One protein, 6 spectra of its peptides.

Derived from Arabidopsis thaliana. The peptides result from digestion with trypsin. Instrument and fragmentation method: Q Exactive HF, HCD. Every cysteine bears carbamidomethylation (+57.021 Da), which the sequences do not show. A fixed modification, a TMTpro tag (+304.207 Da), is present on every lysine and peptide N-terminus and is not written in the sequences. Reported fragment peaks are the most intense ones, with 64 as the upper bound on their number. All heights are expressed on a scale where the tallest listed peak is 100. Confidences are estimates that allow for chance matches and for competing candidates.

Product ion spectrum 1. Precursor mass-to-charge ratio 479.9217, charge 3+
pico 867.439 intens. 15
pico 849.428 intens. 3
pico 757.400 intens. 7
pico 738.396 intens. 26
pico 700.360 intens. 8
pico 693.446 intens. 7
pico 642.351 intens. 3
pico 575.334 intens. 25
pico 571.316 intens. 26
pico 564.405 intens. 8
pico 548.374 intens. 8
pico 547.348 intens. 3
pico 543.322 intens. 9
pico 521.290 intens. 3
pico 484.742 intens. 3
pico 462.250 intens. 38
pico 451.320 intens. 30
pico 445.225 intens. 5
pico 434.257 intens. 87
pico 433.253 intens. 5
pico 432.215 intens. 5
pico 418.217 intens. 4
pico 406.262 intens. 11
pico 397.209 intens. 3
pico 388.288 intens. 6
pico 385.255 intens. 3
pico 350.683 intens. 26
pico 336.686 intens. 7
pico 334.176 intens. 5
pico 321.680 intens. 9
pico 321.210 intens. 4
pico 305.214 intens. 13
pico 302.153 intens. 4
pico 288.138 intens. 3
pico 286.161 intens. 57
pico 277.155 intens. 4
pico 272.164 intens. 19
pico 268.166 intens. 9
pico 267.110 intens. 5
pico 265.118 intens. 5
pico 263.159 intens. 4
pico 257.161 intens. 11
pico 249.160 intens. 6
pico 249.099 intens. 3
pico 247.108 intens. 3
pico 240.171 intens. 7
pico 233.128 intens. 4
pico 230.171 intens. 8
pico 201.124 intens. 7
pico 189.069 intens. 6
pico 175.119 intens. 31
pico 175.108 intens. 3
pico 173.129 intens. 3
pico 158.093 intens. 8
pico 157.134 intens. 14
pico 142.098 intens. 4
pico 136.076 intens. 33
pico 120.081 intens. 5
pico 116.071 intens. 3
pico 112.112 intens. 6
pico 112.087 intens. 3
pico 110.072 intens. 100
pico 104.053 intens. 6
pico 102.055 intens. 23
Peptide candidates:
- EHEYIGMVR: firm, 99%
Identified fragments:
102.055	immonium E
104.053	immonium M
110.072	immonium H
112.087	immonium R-NH3
136.076	immonium Y
158.093	y1-NH3
175.119	y1
189.069	int. GM
249.099	int. HE-H2O
257.161	y2-NH3
267.110	int. HE
277.155	b2-H2O^2+
286.161	b2^2+
288.138	int. GMV
302.153	int. IGM
305.214	intact tag
334.176	int. YIG
350.683	b3^2+
406.262	a1
432.215	b4^2+
434.257	b1
445.225	y4-NH3
462.250	y4
543.322	a2
571.316	b2
575.334	y5
700.360	b3
738.396	y6
849.428	y7-H2O
867.439	y7

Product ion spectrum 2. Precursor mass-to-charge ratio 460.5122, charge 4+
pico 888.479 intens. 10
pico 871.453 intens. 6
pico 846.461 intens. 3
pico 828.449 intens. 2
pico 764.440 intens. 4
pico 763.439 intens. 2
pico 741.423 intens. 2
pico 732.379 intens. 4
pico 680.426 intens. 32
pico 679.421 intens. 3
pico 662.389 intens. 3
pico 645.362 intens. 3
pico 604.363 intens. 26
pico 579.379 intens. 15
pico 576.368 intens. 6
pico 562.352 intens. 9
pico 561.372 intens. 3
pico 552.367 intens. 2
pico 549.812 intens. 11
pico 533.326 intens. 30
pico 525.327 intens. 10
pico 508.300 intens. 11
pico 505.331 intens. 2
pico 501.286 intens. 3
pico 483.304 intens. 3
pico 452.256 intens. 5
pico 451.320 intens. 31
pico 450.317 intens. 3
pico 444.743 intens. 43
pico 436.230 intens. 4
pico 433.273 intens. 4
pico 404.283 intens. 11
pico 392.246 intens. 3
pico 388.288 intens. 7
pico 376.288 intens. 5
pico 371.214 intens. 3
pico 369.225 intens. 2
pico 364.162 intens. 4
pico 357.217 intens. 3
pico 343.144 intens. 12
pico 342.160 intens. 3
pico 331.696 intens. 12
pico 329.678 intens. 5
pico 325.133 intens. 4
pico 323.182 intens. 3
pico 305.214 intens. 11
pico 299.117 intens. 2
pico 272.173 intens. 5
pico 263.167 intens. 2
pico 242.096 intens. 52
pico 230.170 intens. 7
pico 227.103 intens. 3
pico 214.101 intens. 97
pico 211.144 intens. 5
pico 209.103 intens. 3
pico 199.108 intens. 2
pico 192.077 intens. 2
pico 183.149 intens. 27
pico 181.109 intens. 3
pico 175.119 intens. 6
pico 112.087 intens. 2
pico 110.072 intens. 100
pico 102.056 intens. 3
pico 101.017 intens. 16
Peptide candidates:
- VEAHPIPEHPRPR: firm, 99%
Identified fragments:
102.056	immonium E
110.072	immonium H
112.087	immonium R-NH3
175.119	y1
181.109	int. AH-CO
183.149	int. PI-CO
199.108	int. PE-CO
209.103	int. AH
211.144	int. PI
227.103	int. PE
263.167	y4^2+
272.173	y2
305.214	intact tag
323.182	y5-NH3^2+
331.696	y5^2+
364.162	int. PEH
371.214	b4^2+
376.288	a1
404.283	b1
436.230	y7-NH3^2+
444.743	y7^2+
501.286	y8^2+
505.331	a2
508.300	y4-NH3
525.327	y4
533.326	b2
549.812	y9^2+
576.368	a3
604.363	b3
645.362	y5-NH3
662.389	y5
741.423	b4
871.453	y7-NH3
888.479	y7

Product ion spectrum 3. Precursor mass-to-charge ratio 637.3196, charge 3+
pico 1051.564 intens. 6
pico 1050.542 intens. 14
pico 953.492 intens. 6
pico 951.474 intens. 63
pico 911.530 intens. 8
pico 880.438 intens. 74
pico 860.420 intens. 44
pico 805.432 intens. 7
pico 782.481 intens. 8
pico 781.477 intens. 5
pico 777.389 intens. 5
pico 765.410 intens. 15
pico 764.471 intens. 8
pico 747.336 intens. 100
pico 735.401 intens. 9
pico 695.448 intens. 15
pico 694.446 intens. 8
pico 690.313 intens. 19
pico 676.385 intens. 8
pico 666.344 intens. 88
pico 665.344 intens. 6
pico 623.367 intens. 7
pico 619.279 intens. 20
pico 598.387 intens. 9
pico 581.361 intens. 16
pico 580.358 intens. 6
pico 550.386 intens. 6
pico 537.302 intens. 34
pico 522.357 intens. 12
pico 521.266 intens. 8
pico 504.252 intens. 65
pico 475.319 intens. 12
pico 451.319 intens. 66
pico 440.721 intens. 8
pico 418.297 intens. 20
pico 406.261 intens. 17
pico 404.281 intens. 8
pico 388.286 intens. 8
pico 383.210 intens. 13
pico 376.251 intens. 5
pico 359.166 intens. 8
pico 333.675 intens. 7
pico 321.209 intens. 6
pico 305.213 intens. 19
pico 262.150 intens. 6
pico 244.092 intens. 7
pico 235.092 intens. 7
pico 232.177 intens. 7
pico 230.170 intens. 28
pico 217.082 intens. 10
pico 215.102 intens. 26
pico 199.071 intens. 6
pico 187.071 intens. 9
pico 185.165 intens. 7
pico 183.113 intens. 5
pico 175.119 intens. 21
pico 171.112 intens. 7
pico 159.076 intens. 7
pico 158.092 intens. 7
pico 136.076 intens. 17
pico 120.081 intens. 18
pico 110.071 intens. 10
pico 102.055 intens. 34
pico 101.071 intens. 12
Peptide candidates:
- TMEVDAVIGADGANSR: good, 90%
Identified fragments:
102.055	immonium E
158.092	y1-NH3
159.076	int. DA-CO
171.112	int. AV
175.119	y1
187.071	int. DA
215.102	int. VD
244.092	int. GAD
262.150	y2
305.213	intact tag
359.166	y3-NH3
406.261	b1
504.252	y5
537.302	b2
619.279	y6
666.344	b3
690.313	y7
747.336	y8
765.410	b4
860.420	y9
880.438	b5
951.474	b6
1050.542	b7

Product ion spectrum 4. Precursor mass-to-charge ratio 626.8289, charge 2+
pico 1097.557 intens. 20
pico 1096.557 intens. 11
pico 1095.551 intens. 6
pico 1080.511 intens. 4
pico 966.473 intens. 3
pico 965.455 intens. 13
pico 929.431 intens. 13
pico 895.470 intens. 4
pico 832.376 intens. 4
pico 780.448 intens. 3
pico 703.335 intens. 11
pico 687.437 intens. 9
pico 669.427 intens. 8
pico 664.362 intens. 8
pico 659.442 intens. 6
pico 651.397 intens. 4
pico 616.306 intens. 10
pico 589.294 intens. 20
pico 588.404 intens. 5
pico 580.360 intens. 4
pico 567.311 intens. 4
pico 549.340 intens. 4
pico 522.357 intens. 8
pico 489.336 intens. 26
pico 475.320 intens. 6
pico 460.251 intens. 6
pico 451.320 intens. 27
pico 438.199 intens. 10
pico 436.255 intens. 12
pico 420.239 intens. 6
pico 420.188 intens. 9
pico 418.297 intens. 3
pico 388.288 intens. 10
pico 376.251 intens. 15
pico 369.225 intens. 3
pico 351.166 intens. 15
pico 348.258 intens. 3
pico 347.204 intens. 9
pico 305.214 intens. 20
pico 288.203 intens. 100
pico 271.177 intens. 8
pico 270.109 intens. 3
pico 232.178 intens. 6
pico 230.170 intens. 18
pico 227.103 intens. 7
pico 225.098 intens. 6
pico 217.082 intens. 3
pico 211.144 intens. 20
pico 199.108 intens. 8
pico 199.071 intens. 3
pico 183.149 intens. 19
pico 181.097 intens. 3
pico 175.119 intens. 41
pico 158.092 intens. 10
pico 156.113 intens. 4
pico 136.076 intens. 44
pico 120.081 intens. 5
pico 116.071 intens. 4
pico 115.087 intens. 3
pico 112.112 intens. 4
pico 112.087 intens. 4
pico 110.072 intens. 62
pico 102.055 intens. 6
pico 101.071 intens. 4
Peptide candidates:
- MIDEGDLR: firm, 99%
Identified fragments:
102.055	immonium E
112.087	immonium R-NH3
158.092	y1-NH3
175.119	y1
271.177	y2-NH3
288.203	y2
305.214	intact tag
436.255	b1
460.251	y4
549.340	b2
589.294	y5
664.362	b3
965.455	b6
Likely co-fragmented peptide: ALPTYTPESPGDATR, 3+, precursor 627.33. Ions: y3 347.204, b2 489.336, y6 616.306, b4 687.437, y7 703.335, y8 832.376, y9 929.431

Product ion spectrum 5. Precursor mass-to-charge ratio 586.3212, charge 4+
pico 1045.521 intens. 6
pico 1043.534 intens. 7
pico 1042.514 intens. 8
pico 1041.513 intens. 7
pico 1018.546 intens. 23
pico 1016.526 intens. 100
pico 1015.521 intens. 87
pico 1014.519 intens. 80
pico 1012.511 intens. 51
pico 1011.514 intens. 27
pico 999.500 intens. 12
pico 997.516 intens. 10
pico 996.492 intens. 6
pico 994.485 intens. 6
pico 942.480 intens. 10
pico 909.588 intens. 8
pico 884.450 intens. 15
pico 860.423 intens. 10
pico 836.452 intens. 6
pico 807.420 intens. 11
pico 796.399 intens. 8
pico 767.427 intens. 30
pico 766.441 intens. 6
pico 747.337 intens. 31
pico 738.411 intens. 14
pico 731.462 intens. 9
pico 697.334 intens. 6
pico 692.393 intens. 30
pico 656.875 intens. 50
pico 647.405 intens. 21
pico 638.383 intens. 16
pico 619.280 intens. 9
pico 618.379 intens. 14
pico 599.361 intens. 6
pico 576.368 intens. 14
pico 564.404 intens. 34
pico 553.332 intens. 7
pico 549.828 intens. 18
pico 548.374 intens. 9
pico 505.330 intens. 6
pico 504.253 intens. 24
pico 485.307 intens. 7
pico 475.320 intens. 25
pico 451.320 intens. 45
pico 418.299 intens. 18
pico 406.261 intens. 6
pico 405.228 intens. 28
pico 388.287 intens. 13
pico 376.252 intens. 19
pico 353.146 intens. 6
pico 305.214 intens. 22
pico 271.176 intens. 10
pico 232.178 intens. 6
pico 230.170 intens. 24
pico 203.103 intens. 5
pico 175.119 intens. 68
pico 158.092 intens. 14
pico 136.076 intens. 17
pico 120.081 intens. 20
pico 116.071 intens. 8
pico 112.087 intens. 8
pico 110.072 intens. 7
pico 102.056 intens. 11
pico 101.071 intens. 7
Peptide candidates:
- KTMEVDAVIGADGANSR: firm, 99%
Identified fragments:
102.056	immonium E
112.087	immonium R-NH3
158.092	y1-NH3
175.119	y1
305.214	intact tag
485.307	b3^2+
504.253	y5
549.828	b4^2+
599.361	b5^2+
619.280	y6
656.875	b6^2+
692.393	b7^2+
747.337	y8
860.423	y9
1012.511	y11-H2O

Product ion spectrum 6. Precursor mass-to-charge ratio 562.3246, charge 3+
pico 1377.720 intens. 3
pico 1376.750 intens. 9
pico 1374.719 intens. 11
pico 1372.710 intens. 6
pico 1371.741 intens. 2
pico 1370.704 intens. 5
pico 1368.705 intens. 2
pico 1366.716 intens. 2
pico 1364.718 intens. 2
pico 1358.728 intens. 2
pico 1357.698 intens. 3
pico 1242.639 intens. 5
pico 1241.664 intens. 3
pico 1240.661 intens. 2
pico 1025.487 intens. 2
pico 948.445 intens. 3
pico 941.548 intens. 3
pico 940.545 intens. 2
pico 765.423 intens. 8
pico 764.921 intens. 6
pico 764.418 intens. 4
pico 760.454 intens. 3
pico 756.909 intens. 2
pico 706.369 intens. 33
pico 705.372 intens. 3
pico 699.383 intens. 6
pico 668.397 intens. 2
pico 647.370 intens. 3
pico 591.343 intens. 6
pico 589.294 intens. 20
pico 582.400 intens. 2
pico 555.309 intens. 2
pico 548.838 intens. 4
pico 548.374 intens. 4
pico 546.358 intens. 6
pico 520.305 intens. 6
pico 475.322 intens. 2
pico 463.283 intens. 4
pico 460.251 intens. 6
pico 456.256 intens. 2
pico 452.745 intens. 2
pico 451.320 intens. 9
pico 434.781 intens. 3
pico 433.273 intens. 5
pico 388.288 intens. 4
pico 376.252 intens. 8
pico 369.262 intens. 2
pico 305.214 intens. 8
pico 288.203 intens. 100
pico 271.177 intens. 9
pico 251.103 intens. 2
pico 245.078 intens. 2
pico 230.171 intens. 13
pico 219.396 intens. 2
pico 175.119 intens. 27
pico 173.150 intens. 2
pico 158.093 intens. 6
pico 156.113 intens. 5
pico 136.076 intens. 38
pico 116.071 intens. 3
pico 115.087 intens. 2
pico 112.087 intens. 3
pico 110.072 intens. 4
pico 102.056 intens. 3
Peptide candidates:
- KMIDEGDLR: firm, 99%
Identified fragments:
102.056	immonium E
112.087	immonium R-NH3
158.093	y1-NH3
175.119	y1
245.078	int. DE
271.177	y2-NH3
288.203	y2
305.214	intact tag
369.262	b1^2+
434.781	b2^2+
460.251	y4
548.838	b4^2+
589.294	y5
699.383	b7^2+
948.445	y8

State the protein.
Geranylgeranyl diphosphate reductase, chloroplastic (CHLP, Q9CA67).

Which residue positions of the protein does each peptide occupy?
EHEYIGMVR (138-146), KTMEVDAVIGADGANSR (201-217), TMEVDAVIGADGANSR (202-217), VEAHPIPEHPRPR (310-322), KMIDEGDLR (369-377), MIDEGDLR (370-377).

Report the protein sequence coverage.
The protein has 467 residues and they cover 48 of them (10%).